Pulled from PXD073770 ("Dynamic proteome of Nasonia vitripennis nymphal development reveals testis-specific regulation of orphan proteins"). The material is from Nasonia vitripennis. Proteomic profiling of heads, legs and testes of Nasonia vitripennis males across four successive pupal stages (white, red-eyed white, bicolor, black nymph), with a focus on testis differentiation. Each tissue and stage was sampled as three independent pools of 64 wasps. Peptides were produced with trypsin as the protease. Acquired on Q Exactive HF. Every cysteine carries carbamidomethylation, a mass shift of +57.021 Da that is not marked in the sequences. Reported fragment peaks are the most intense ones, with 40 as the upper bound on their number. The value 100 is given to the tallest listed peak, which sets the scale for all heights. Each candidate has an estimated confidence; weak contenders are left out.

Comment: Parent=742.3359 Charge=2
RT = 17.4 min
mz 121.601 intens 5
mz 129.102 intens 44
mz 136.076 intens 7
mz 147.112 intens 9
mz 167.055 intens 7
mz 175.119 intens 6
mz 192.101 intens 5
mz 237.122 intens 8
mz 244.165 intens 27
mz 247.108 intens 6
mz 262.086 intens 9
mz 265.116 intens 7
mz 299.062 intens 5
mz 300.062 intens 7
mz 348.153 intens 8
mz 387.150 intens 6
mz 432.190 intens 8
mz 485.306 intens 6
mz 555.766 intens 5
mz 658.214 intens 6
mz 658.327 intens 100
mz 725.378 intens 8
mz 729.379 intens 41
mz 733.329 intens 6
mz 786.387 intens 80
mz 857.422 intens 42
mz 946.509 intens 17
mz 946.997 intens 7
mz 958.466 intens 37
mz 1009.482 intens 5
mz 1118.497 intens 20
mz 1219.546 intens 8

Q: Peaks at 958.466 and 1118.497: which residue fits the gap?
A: Gap 160.031: cysteine (C) with carbamidomethylation, residue mass 160.031.

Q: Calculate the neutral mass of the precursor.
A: It is 1482.657 Da, since (m/z − 1.00728) × 2 gives that value.

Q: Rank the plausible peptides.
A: YTTCTAGAPSGQNR
Reliability: 0.99

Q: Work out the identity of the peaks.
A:
175.119	y1 +R
658.327	y6
786.387	y8 +GA
857.422	y9 +A
958.466	y10 +T
1118.497	y11 +C
1219.546	y12 +T
265.116	b2 +YT
247.108	b2-H2O
348.153	b3-H2O
237.122	a2
733.329	precursor-H2O^2
262.086	internal TC
136.076	imm Y

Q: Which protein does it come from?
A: SAM domain-containing protein (A0A7M7QMZ9), residues 271 to 284; the same sequence is also encoded elsewhere (other genes: 5).